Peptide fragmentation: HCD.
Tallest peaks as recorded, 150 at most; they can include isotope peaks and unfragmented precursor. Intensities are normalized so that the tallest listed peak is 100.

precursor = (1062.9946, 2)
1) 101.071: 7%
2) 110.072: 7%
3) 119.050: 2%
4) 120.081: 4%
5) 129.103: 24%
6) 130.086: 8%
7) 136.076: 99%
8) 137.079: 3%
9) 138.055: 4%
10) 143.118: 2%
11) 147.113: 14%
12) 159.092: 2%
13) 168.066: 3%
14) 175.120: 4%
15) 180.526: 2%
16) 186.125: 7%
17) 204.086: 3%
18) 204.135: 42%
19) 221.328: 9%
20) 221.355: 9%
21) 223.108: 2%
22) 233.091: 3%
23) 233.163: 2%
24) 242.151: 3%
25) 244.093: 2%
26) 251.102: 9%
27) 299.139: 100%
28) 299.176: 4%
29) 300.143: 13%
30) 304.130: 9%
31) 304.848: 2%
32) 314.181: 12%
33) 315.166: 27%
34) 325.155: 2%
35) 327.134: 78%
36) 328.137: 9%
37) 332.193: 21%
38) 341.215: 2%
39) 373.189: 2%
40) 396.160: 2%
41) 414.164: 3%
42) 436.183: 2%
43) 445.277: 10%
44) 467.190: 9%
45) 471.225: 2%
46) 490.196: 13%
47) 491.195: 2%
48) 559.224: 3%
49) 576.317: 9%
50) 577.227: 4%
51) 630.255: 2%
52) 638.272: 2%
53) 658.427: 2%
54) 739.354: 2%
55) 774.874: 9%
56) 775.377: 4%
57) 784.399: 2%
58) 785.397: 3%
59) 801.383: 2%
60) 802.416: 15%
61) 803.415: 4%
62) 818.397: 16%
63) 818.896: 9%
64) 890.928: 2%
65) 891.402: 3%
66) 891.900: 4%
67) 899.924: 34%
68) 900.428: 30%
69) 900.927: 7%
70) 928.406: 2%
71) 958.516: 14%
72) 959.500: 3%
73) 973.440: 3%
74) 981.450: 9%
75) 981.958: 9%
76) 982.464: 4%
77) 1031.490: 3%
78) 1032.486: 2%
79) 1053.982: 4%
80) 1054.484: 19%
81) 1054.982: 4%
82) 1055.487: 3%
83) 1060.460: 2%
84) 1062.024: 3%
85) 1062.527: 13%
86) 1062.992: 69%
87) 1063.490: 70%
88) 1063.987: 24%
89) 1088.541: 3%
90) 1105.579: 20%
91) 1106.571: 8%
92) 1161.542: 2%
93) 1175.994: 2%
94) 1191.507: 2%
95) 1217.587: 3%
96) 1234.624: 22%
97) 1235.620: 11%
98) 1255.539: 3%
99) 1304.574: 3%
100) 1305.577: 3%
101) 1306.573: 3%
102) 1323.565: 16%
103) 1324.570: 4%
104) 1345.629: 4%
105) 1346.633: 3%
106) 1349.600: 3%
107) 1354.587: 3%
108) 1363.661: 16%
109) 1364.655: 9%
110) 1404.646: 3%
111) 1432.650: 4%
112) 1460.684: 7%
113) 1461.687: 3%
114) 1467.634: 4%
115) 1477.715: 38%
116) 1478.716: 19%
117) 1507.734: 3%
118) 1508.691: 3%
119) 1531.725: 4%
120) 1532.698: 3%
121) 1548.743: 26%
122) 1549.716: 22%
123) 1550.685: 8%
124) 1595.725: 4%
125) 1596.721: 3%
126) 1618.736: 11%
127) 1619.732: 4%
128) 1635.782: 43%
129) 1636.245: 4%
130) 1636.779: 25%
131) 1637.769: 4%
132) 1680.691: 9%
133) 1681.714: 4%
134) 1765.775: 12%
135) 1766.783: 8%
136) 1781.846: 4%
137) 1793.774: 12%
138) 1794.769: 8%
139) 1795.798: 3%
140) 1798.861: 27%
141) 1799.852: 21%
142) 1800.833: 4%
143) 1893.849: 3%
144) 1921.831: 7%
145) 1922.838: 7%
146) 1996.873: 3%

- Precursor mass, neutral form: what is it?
  It comes to 2123.975 Da, via (m/z − 1.00728) × 2.

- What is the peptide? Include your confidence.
    YYYSANEEFRPEMLQGK [90%]

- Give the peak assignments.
  a2 at 299.139 | Y immonium at 136.076 | b2 at 327.134 | prec++ isotope at 1063.490 | prec++ at 1062.992 | y14 at 1635.782 | y2 at 204.135 | y12 at 1477.715 | y15++ at 899.924 | y15++ isotope at 900.428 | y3-NH3 at 315.166 | y15 at 1798.861 | y13 at 1548.743 | y14 isotope at 1636.779 | y1-H2O at 129.103 | prec++ 2nd isotope at 1063.987 | y10 at 1234.624 | y15 isotope at 1799.852 | y3 at 332.193 | y9 at 1105.579 | y12 isotope at 1478.716 | prec-NH3++ at 1054.484 | y11 at 1363.661 | b10 at 1323.565 | y14++ at 818.397 | y7 at 802.416 | y1 at 147.113 | y8 at 958.516 | a2 isotope at 300.143 | b3 at 490.196 | y3-H2O at 314.181 | b14 at 1793.774 | y10 isotope at 1235.620 | y14-NH3 at 1618.736 | y4 at 445.277 | y14++ isotope at 818.896 | y16++ at 981.450 | y13++ at 774.874 | y11 isotope at 1364.655 | b2 isotope at 328.137 | b13 at 1680.691 | y16++ isotope at 981.958 | y5 at 576.317 | internal-YS at 251.102 | b14 isotope at 1794.769 | y1-NH3 at 130.086 | b15 at 1921.831 | y15++ 2nd isotope at 900.927 | y2-H2O at 186.125 | b15 isotope at 1922.838 | Q immonium at 101.071 | y12-NH3 at 1460.684 | prec-NH3++ isotope at 1054.982 | y14 2nd isotope at 1637.769 | y16++ 2nd isotope at 982.464 | b10 isotope at 1324.570 | F immonium at 120.081 | y14-NH3 isotope at 1619.732 | b4 at 577.227 | y13-NH3 at 1531.725 | prec-H2O++ at 1053.982 | y7 isotope at 803.415 | y13++ isotope at 775.377 | y15-NH3++ isotope at 891.900 | y15-NH3 at 1781.846 | a15 at 1893.849 | internal-LQ at 242.151 | b4-H2O at 559.224 | y10-NH3 at 1217.587 | internal-YS-H2O at 233.091 | prec-NH3++ 2nd isotope at 1055.487 | y15-NH3++ at 891.402 | Y immonium isotope at 137.079 | y12-NH3 isotope at 1461.687 | y9-NH3 at 1088.541 | internal-YYS at 414.164 | y7-NH3 at 785.397 | b5-H2O at 630.255 | y7-H2O at 784.399 | y12++ at 739.354 | internal-YSAN at 436.183 | y15-H2O++ at 890.928 | internal-YS-CO at 223.108 | internal-MLQ at 373.189 | b3 isotope at 491.195 | internal-NE at 244.093 | internal-PEML at 471.225